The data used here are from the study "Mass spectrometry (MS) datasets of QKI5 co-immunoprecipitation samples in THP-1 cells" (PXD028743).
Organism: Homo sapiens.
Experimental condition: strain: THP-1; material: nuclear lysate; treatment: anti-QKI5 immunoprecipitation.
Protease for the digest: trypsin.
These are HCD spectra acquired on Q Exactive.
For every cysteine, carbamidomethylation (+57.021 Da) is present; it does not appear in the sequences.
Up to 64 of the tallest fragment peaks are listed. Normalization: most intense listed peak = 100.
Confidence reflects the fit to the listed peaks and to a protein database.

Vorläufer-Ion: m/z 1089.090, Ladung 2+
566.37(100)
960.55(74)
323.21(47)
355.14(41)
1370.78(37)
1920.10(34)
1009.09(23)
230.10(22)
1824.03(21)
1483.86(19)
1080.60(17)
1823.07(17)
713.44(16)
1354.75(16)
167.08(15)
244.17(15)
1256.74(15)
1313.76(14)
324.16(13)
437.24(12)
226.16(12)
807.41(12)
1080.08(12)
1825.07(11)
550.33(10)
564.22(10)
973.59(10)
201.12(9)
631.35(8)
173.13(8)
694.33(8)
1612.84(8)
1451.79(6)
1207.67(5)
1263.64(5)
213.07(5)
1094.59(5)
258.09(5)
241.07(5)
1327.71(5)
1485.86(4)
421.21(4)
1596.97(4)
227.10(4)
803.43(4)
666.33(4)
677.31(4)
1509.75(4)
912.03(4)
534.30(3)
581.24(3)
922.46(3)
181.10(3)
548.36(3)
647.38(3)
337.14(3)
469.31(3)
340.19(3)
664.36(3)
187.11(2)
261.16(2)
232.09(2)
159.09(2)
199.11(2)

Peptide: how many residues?
A total of 20 residues.

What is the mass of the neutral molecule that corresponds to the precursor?
Taking the proton mass 1.00728 off the m/z and then multiplying by 2 gives 2176.165 Da.

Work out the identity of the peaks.
y2: 244.17
y4: 469.31
y5: 566.37
y6: 713.44
y8: 973.59
y11: 1256.74
y12: 1313.76
y13: 1370.78
y14: 1483.86
y15: 1596.97
y17: 1823.07
y17++: 912.03
y18: 1920.10
y18++: 960.55
y19++: 1009.09
b2: 258.09
b3: 355.14
b5: 581.24
b6: 694.33
b7: 807.41
y2-H2O: 226.16
b3-H2O: 337.14
a2: 230.10
a6: 666.33
prec-H2O++: 1080.08
int SV: 187.11
int PE-CO: 199.11
int PE: 227.10
int PPK: 323.21
int PPE: 324.16
int PEL: 340.19
int PPPE: 421.21
int PPEL: 437.24
int PPPEL: 534.30
int PPELL: 550.33
int PPPELL: 647.38

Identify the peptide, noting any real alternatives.
CPPPELLGGPSVFIFPPKPK
Confidence in the match: very high, 99%

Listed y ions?
y2, y4, y5, y6, y8, y11, y12, y13, y14, y15, y17, y18 and y19.

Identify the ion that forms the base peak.
That peak, m/z 566.37, is y5: the last 5 residues (PPKPK), charge 1+.

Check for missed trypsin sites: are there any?
No site was missed.

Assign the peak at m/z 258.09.
m/z 258.09: b2, the first 2 residues (CP), charge 1+.